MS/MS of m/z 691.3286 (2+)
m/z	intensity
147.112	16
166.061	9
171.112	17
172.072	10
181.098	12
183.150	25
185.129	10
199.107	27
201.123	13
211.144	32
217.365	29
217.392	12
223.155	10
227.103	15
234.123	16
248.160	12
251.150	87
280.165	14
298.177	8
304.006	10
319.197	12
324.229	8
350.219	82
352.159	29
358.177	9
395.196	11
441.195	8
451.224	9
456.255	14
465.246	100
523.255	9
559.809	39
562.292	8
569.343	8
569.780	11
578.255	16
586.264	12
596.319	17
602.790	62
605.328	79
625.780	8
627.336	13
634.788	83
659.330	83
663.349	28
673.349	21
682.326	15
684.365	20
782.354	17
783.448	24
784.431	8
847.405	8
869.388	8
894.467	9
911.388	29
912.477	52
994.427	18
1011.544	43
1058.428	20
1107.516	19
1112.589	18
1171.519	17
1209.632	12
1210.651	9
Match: LPLM(ox)EC(cam)VQM(ox)TK (firm)
Molecular formula: C57H100N14O19S3
Precursor mass error: -1.8 ppm
Matched intensity: 33%
Backbone bonds with an ion: 9 of 10
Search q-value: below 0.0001
Taxon: Bos taurus
Measured neutral mass: 1380.643 Da
Residues the ladder does not order: C6-V7
Peak labels:
147.11	y1
183.15	a2
211.14	b2
248.16	y2
324.23	b3
358.18	PLM(ox) internal
395.20	y3
523.26	y4
586.26	y9^2+
602.79	y10-CH4SO^2+
625.78	y10-H2O^2+
634.79	y10^2+
659.33	prec-CH4SO^2+
682.33	prec-H2O^2+
782.35	y6
911.39	y7
994.43	y8-CH4SO
1058.43	y8
1107.52	y9-CH4SO
1171.52	y9

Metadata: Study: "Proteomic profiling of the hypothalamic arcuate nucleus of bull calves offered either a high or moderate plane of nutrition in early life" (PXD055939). Sample source (organism): Bos taurus. Sample conditions: material: hypothalamic arcuate nucleus. The proteins underwent trypsin digestion. The fragmentation method was HCD, and the measurements were made on Q Exactive HF.